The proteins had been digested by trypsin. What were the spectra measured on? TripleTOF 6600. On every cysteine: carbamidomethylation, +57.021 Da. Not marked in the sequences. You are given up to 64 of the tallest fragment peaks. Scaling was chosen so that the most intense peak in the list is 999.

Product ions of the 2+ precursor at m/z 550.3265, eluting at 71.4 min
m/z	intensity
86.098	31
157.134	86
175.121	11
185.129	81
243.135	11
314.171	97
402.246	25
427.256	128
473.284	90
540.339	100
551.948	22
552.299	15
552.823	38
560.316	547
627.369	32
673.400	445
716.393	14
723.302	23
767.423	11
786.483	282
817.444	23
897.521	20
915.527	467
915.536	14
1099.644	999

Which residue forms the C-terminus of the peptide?
Arginine, symbol R.

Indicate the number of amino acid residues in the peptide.
Length: 10 residues.

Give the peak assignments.
immonium L/I: 86.098
a(2): 157.134
y(1): 175.121
b(2): 185.129
int(IE): 243.135
b(3): 314.171
y(3): 402.246
b(4): 427.256
y(4): 473.284
b(5): 540.339
y(5): 560.316
b(6): 627.369
y(6): 673.400
y(7): 786.483
y(8)-H2O: 897.521
y(8): 915.527
prec: 1099.644

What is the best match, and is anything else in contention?
1. AIELISANLR	very strong, 99%